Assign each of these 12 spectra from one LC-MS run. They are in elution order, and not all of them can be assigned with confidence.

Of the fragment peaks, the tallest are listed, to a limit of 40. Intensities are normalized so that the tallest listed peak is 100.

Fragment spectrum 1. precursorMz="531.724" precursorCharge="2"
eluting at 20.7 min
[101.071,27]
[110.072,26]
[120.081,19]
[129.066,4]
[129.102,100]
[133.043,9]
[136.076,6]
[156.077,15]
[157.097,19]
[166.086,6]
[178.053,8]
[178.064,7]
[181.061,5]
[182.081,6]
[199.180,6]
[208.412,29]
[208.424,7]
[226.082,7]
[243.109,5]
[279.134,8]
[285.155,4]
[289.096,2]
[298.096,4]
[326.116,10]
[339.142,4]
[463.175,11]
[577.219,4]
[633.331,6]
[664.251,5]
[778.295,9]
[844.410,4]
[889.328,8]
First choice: GVQNSNHC[Carbamidomethyl]F [0.99]
Molecular formula: C43H63N15O15S; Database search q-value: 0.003
Peaks accounted for: Q immonium 101.071 | H immonium 110.072 | F immonium 120.081 | a2 129.102 | C(cam) immonium 133.043 | b2 157.097 | y1 166.086 | int(QN) 243.109 | b3 285.155 | int(HC[Carbamidomethyl]) 298.096 | y2 326.116 | int(SNH) 339.142 | y3 463.175 | y4 577.219 | y5 664.251 | y6 778.295 | y7-NH3 889.328

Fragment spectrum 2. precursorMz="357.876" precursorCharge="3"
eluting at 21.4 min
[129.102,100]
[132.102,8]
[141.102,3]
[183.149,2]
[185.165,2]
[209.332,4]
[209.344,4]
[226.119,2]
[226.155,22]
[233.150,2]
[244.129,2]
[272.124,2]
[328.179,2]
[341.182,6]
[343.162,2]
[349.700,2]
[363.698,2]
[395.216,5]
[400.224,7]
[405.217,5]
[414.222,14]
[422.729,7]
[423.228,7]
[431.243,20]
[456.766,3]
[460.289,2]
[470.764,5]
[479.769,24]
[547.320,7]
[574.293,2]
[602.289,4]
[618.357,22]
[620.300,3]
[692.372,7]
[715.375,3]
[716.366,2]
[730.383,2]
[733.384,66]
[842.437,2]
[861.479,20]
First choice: IPKDASRATL [0.99]
Molecular formula: C46H82N14O15; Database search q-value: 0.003
Peaks accounted for: y1 132.102 | a2 183.149 | int(PK) 226.155 | y2 233.150 | int(KD) 244.129 | int(PKD) 341.182 | y8-NH3²⁺ 422.729 | y8-NH3²⁺ iso1 423.228 | y8²⁺ 431.243 | y4 460.289 | b9²⁺ 470.764 | y9²⁺ 479.769 | y5 547.320 | y6 618.357 | y7-H2O 715.375 | y7 733.384 | y8 861.479

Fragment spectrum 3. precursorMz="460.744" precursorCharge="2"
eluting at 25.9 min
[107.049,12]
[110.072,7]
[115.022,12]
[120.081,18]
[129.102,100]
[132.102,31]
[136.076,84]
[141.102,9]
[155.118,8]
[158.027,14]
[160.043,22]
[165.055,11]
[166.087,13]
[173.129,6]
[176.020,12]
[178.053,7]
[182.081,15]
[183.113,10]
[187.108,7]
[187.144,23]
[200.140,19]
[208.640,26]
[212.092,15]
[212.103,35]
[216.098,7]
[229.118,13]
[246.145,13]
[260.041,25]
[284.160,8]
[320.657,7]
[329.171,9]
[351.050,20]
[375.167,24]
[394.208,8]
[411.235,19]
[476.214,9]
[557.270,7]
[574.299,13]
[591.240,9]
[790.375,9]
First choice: KAPNYTNL [0.99]
Molecular formula: C41H65N11O13; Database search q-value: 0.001
Peaks accounted for: y1 132.102 | Y immonium 136.076 | b2-NH3 183.113 | b2 200.140 | y2-NH3 229.118 | y2 246.145 | b6-H2O²⁺ 329.171 | int(PNY) 375.167 | b4-NH3 394.208 | b4 411.235 | int(PNYT) 476.214 | b5-NH3 557.270 | b5 574.299

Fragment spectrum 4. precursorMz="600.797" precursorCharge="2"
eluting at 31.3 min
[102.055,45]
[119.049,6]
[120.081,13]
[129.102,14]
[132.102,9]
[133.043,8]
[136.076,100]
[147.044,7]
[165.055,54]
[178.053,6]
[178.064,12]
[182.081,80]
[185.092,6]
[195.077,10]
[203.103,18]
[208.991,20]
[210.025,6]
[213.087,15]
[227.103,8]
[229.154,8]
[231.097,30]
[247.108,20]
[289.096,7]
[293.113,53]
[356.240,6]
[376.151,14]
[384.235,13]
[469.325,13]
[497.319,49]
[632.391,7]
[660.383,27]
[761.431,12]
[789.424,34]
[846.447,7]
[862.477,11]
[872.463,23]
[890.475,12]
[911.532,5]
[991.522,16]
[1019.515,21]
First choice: RNLIYETEY [0.99]
Molecular formula: C54H81N13O18; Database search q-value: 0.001
Peaks accounted for: E immonium 102.055 | Y immonium 136.076 | y1 182.081 | int(ET-CO) 203.103 | int(ET-H2O) 213.087 | int(ET) 231.097 | y2-H2O 293.113 | a3 356.240 | b3 384.235 | a4 469.325 | b4 497.319 | a5 632.391 | b5 660.383 | a6 761.431 | b6 789.424 | a7 862.477 | b7-H2O 872.463 | b7 890.475 | a8 991.522 | b8 1019.515

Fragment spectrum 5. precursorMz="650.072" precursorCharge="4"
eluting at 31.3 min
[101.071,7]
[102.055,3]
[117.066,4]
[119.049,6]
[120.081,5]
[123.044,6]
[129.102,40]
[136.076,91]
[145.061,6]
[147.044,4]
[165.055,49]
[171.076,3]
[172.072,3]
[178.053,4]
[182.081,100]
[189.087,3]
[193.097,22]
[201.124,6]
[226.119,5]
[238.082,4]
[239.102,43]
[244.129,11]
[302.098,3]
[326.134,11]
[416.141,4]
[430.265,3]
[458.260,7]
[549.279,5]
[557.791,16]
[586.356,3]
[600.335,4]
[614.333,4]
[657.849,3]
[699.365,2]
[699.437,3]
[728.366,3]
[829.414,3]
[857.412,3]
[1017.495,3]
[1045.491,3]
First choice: KDTIKINGEDLSTTDARLDGQSGY [0.90]
Molecular formula: C108H177N31O43; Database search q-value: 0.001
Peaks accounted for: Q immonium 101.071 | E immonium 102.055 | int(SG-CO) 117.066 | Y immonium 136.076 | int(SG) 145.061 | int(ST-H2O) 171.076 | int(NG) 172.072 | y1 182.081 | int(ST) 189.087 | int(LS) 201.124 | b2-H2O 226.119 | y2 239.102 | b2 244.129 | int(GED) 302.098 | y3 326.134 | int(NGED) 416.141 | a4 430.265 | b4 458.260 | b10-NH3²⁺ 549.279 | b10²⁺ 557.791 | b5 586.356 | b11²⁺ 614.333 | b12²⁺ 657.849 | b13-H2O²⁺ 699.365 | b6 699.437

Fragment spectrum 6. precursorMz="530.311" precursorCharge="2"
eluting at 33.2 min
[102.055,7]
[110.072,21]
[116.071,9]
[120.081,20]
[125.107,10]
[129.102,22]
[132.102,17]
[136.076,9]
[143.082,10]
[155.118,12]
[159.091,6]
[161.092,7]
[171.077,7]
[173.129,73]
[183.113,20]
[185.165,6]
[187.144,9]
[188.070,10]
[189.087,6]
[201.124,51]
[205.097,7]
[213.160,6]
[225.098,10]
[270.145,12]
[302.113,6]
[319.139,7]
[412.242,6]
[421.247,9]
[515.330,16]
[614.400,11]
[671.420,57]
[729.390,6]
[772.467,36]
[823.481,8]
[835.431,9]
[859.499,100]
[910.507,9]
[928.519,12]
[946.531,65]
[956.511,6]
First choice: LSSTGVRINL [0.99]
Molecular formula: C45H82N14O15; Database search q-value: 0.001
Peaks accounted for: y1 132.102 | int(ST-CO) 161.092 | int(ST-H2O) 171.077 | a2 173.129 | b2-H2O 183.113 | int(ST) 189.087 | b2 201.124 | b3-H2O 270.145 | y8-H2O²⁺ 421.247 | y4 515.330 | y5 614.400 | y6 671.420 | y7 772.467 | y8 859.499 | b9-H2O 910.507 | b9 928.519 | y9 946.531

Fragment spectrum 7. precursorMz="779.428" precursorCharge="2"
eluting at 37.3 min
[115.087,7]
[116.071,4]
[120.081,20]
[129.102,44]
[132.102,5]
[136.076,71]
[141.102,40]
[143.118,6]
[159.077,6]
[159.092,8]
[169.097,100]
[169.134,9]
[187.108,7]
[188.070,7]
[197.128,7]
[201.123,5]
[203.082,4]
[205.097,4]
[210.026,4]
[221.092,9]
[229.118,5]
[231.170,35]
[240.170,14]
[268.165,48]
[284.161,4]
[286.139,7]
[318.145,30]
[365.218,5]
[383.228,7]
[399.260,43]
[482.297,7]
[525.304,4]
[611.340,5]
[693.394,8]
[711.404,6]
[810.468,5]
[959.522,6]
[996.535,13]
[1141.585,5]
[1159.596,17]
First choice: EAKPVSVVEGYPAVL [0.99]
Molecular formula: C72H116N16O22; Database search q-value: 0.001
Peaks accounted for: y1 132.102 | Y immonium 136.076 | y2 231.170 | int(PAV) 268.165 | int(PVS) 284.161 | int(VEG) 286.139 | int(GYP) 318.145 | int(PVSV) 383.228 | y4 399.260 | int(PVSVV) 482.297 | b5 525.304 | int(PVSVVE) 611.340 | b7-H2O 693.394 | b7 711.404 | b8 810.468 | b10 996.535 | b11-H2O 1141.585 | b11 1159.596

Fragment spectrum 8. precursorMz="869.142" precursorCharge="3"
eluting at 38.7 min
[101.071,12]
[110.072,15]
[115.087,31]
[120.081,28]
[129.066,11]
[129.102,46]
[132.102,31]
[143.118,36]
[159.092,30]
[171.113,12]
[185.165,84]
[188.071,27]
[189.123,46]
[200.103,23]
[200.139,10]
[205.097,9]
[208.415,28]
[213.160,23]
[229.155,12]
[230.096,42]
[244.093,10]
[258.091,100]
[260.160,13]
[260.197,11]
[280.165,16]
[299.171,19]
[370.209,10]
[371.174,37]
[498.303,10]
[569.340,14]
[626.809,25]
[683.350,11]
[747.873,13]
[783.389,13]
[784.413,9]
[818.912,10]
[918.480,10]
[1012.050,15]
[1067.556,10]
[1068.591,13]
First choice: VLPC[Carbamidomethyl]LGVTRPDAGQIEAAKAQVAAGL [0.60]
Peaks accounted for: Q immonium 101.071 | y1 132.102 | y2-H2O 171.113 | a2 185.165 | y2 189.123 | int(AAG) 200.103 | b2 213.160 | int(DAG) 244.093 | y3 260.160 | int(GQI) 299.171 | int(AGQI) 370.209 | int(LPC[Carbamidomethyl]) 371.174 | y21²⁺ 1012.050 | y22²⁺ 1068.591

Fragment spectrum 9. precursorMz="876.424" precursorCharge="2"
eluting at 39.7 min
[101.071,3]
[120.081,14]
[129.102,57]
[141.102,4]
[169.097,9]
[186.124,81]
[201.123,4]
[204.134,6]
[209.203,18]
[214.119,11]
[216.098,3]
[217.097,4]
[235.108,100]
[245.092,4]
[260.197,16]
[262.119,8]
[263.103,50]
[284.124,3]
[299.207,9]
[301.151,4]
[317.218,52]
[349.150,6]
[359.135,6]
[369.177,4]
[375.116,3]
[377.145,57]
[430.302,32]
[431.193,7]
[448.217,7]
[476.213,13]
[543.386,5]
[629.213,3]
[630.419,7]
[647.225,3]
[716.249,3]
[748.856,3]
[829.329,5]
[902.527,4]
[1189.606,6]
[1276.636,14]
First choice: DFNVSGDDGSQSIIGKL [0.99]
Molecular formula: C74H118N20O29; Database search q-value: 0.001
Peaks accounted for: Q immonium 101.071 | F immonium 120.081 | int(GK) 186.124 | int(SI) 201.123 | int(NV) 214.119 | int(SQ) 216.098 | a2 235.108 | b2-H2O 245.092 | y2 260.197 | int(FN) 262.119 | b2 263.103 | y3-H2O 299.207 | int(NVS) 301.151 | y3 317.218 | a3 349.150 | b3-H2O 359.135 | int(SGDD) 375.116 | b3 377.145 | y4 430.302 | a4 448.217 | b4 476.213 | y5 543.386 | y6 630.419 | y9 902.527 | y12 1189.606 | y13 1276.636

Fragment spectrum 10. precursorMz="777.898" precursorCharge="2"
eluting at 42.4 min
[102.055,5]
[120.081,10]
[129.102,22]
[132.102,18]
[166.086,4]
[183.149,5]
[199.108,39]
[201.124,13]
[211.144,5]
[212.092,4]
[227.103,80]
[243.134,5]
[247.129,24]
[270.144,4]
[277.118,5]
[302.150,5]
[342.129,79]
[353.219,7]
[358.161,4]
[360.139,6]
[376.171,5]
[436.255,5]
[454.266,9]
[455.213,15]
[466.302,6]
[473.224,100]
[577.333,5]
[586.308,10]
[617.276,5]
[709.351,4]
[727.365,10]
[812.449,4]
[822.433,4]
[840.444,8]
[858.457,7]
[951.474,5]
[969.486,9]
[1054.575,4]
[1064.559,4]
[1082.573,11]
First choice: [Gln->pyro-Glu]-QLKTSGEIELPEDL [0.99]
Molecular formula: C68H111N15O26; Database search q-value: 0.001
Peaks accounted for: E immonium 102.055 | y1 132.102 | int(LP-CO) 183.149 | int(PE-CO) 199.108 | int(LP) 211.144 | int(PE) 227.103 | int(EI) 243.134 | y2 247.129 | int(PED) 342.129 | b3 353.219 | y3-H2O 358.161 | y3 376.171 | b4-H2O 436.255 | b4 454.266 | y4-H2O 455.213 | y4 473.224 | y5 586.308 | b7-H2O 709.351 | b7 727.365 | a8 812.449 | b8-H2O 822.433 | b8 840.444 | b9-H2O 951.474 | b9 969.486 | a10 1054.575 | b10-H2O 1064.559 | b10 1082.573

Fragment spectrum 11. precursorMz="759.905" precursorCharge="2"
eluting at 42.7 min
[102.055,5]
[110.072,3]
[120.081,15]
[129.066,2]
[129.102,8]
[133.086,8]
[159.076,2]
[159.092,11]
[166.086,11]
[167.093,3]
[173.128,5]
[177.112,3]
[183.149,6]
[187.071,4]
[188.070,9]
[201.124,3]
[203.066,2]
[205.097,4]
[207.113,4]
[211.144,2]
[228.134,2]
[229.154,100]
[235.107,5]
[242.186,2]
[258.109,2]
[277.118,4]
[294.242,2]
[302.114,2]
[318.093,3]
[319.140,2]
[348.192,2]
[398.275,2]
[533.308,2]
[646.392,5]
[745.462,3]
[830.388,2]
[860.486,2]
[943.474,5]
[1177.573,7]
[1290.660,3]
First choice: SFIKGIVDSDDLPL [0.99]
Molecular formula: C69H111N15O23; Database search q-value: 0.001
Peaks accounted for: F immonium 120.081 | int(DS) 203.066 | a2 207.113 | y2-H2O 211.144 | y2 229.154 | b2 235.107 | int(IK) 242.186 | int(DSD) 318.093 | b3 348.192 | int(KGIV) 398.275 | b5 533.308 | b6 646.392 | b7 745.462 | b8 860.486 | b11 1177.573 | b12 1290.660

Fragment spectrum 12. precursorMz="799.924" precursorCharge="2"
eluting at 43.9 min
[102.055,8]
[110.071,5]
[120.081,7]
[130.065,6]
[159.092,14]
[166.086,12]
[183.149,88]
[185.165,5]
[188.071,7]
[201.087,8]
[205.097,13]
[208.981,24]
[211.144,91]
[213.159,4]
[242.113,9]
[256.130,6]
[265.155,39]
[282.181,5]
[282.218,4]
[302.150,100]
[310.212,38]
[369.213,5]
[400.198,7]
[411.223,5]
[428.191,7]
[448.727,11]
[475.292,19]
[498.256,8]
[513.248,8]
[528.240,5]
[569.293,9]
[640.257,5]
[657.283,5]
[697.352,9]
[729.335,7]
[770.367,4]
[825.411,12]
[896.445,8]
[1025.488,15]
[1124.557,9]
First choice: SPALEAGAQAEVPIVF [0.99]
Molecular formula: C73H115N17O23; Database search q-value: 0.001
Peaks accounted for: E immonium 102.055 | F immonium 120.081 | y1 166.086 | b3 256.130 | y2 265.155 | int(PAL) 282.181 | int(VPI) 310.212 | b4 369.213 | int(PALE) 411.223 | y4 475.292 | b5 498.256 | b6 569.293 | b8 697.352 | b9 825.411 | b10 896.445 | b11 1025.488 | b12 1124.557

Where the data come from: The analysed material came from Macrostomum lignano. Conditions of this sample: strain: DV1; material: adhesive footprints. Proteolysis was carried out with chymotrypsin. Instrument = Q Exactive; fragmentation = HCD.